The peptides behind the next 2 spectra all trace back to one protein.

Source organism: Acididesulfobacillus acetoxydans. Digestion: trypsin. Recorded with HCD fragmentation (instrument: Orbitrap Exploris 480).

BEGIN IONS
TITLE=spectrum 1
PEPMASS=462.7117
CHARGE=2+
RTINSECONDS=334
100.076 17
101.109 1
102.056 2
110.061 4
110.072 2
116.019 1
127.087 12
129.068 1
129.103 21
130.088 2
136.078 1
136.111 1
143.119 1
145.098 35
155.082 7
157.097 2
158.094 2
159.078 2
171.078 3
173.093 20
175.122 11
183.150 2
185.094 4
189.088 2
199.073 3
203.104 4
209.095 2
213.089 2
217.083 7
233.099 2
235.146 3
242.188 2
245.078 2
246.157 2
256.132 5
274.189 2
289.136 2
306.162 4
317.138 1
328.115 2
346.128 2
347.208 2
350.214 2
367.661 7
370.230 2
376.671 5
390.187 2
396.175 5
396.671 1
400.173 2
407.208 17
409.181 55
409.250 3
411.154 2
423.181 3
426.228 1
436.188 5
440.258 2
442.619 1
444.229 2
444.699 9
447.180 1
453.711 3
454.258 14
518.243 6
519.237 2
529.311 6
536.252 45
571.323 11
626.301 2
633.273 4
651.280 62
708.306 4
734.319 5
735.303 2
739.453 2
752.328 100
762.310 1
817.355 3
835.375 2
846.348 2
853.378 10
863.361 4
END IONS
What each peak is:
m/z 175.12: y1 +R
m/z 306.16: y2 +M
m/z 407.21: y3 +T
m/z 536.25: y4 +E
m/z 651.28: y5 +D
m/z 752.33: y6 +T
m/z 376.67: y6^2
m/z 853.38: y7 +T
m/z 173.09: b2 +AT
m/z 158.09: y1-NH3
m/z 289.14: y2-NH3
m/z 390.19: y3-NH3
m/z 518.24: y4-H2O
m/z 633.27: y5-H2O
m/z 317.14: y5-H2O^2
m/z 734.32: y6-H2O
m/z 735.30: y6-NH3
m/z 367.66: y6-H2O^2
m/z 835.38: y7-H2O
m/z 155.08: b2-H2O
m/z 256.13: b3-H2O
m/z 145.10: a2
m/z 453.71: prec-H2O^2
m/z 185.09: internal-TT-H2O
m/z 189.09: internal-TD-CO
m/z 199.07: internal-TD-H2O
m/z 203.10: internal-TT
m/z 217.08: internal-TD
m/z 233.10: internal-TM
m/z 245.08: internal-DE
m/z 328.12: internal-TDE-H2O
m/z 346.13: internal-TDE
m/z 102.06: immonium E
Best candidate: ATTDETMR (0.99)

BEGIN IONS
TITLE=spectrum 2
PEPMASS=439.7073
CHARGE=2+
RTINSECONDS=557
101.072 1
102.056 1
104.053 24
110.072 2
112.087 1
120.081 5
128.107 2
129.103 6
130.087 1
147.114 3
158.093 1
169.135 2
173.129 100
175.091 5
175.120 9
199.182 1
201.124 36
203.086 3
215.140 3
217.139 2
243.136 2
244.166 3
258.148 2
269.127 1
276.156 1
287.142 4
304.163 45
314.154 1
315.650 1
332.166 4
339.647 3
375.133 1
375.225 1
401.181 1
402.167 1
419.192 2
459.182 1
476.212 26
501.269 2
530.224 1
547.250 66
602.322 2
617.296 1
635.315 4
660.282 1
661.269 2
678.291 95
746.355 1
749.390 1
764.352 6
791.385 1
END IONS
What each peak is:
m/z 175.12: y1 +R
m/z 304.16: y2 +E
m/z 419.19: y3 +D
m/z 476.21: y4 +G
m/z 547.25: y5 +A
m/z 678.29: y6 +M
m/z 339.65: y6^2
m/z 201.12: b2 +SL
m/z 332.17: b3 +M
m/z 158.09: y1-NH3
m/z 401.18: y3-H2O
m/z 402.17: y3-NH3
m/z 459.18: y4-NH3
m/z 530.22: y5-NH3
m/z 660.28: y6-H2O
m/z 661.27: y6-NH3
m/z 314.15: b3-H2O
m/z 173.13: a2
m/z 175.09: internal-MA-CO
m/z 203.09: internal-MA
m/z 375.13: internal-MAGD
m/z 102.06: immonium E
m/z 104.05: immonium M
m/z 112.09: immonium R-NH3
Best candidate: SLMAGDER (0.99)

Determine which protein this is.
Lactate utilization protein B (DEACI_1100, A0A8S0XVQ3).

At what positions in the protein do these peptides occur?
ATTDETMR (38-45), SLMAGDER (306-313).

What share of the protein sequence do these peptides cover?
16 of 424 residues; coverage 4%.